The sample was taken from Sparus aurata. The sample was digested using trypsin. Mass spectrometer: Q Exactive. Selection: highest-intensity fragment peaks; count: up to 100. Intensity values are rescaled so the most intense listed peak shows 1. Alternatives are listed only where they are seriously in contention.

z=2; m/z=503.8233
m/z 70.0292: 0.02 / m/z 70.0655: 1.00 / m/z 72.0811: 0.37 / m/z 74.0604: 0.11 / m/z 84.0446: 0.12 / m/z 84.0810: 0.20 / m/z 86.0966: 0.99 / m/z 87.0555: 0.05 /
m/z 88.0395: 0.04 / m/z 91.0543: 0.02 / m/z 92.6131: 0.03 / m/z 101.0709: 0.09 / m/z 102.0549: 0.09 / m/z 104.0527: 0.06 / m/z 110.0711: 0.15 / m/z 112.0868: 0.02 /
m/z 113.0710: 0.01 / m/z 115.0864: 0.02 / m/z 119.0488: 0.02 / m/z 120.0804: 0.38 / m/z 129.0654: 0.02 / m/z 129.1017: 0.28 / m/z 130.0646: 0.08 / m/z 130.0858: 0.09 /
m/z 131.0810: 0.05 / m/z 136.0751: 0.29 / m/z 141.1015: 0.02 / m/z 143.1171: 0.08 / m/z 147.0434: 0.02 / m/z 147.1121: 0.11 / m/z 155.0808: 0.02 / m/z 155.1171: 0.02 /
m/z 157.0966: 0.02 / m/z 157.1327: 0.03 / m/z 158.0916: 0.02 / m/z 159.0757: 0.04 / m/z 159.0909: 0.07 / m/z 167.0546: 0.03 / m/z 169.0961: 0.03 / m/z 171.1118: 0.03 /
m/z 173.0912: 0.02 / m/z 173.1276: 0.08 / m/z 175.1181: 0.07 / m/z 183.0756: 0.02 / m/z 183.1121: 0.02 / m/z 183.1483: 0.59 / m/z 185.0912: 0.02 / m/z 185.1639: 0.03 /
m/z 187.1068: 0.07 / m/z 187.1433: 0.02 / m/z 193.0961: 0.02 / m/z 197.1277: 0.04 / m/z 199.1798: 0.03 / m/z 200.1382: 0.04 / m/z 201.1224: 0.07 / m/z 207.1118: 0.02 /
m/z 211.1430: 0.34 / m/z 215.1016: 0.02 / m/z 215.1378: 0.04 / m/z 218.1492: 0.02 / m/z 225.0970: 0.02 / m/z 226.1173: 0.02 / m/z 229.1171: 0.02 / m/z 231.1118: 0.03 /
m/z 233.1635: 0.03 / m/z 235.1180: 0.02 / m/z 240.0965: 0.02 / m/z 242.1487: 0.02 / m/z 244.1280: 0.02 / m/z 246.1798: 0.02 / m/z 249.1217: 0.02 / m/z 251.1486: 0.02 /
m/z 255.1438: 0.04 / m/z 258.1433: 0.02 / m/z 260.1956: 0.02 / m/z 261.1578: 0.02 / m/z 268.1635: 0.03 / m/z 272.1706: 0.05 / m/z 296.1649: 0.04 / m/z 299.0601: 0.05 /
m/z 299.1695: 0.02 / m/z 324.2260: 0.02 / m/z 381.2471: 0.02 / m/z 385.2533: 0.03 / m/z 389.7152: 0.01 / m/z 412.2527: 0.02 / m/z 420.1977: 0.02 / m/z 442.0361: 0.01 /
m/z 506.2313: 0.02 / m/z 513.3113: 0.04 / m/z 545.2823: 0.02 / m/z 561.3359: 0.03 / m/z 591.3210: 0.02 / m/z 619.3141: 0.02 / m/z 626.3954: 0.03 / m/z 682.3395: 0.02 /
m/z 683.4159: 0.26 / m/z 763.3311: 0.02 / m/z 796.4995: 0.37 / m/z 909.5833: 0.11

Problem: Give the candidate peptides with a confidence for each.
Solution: PLLGLQLPR (99%)

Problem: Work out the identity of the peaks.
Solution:
70.0655: imm. P
84.0446: imm. Q-NH3
86.0966: imm. L/I
101.0709: imm. Q
112.0868: imm. R-NH3
143.1171: int. LG-CO
158.0916: y1-NH3
171.1118: int. LG
175.1181: y1
183.1483: a2
211.1430: b2
242.1487: int. LQ
255.1438: y2-NH3
272.1706: y2
299.1695: int. GLQ
324.2260: b3
381.2471: b4
385.2533: y3
412.2527: int. LGLQ
513.3113: y4
626.3954: y5
683.4159: y6
796.4995: y7
909.5833: y8

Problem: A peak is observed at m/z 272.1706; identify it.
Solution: m/z 272.1706 is identified as y2, representing the last 2 residues (PR), charge 1+.